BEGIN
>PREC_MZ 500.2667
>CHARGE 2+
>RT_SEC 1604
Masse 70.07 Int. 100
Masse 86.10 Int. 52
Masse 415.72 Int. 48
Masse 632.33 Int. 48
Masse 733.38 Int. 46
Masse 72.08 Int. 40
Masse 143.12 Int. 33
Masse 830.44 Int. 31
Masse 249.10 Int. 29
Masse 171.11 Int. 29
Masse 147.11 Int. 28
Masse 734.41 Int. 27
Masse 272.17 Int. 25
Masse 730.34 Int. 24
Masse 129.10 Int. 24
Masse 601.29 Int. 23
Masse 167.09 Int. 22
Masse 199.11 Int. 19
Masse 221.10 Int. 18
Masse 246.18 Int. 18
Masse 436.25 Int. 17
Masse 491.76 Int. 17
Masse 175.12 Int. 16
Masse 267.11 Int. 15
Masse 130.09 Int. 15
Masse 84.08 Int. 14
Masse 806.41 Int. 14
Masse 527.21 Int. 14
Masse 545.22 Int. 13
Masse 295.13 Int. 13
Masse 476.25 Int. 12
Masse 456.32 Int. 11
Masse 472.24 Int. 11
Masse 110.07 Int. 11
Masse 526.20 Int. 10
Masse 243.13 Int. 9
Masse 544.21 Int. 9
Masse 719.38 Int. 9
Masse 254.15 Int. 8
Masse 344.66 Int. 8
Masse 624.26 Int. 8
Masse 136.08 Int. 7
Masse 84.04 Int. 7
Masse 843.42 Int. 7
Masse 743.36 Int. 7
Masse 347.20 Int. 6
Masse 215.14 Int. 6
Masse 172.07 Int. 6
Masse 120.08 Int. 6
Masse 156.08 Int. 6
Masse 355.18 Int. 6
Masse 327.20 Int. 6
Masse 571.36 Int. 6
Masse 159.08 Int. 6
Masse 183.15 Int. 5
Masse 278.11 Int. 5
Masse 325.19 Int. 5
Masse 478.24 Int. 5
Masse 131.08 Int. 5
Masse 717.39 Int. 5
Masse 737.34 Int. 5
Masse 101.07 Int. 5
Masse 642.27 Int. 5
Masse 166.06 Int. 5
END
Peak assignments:
- 147.11: y1 +K
- 246.18: y2 +V
- 456.32: y4 +PI
- 267.11: b2 +EH
- 544.21: b4 +YN
- 129.10: y1-H2O
- 130.09: y1-NH3
- 249.10: b2-H2O
- 526.20: b4-H2O
- 325.19: internal NPI
- 70.07: imm(P)
- 72.08: imm(V)
- 84.04: imm(E-H2O)
- 84.08: imm(K-NH3)
- 86.10: imm(L/I)
- 110.07: imm(H)
- 136.08: imm(Y)
Top hit: EHYNPIVK
Estimated confidence: 98%
Chemical formula: C46H70N12O13; Theoretical neutral mass: 998.5185 Da; Precursor mass error: +0.3 ppm; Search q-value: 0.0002; Protein match: Enoyl-CoA hydratase (RAM_05390, A0A9R0U6J1); Residues: 88-95
Looks chimeric with: AVPTGVEATR, charge 2, m/z 500.77; its peaks: b2 171.11, y1 175.12, y3 347.20, y4 476.25, y6 632.33, y7 733.38, y8 830.44

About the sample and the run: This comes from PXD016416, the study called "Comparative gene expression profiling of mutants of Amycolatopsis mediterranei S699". Source organism: Amycolatopsis mediterranei S699. Protein cleavage by trypsin. Data were collected on Q Exactive.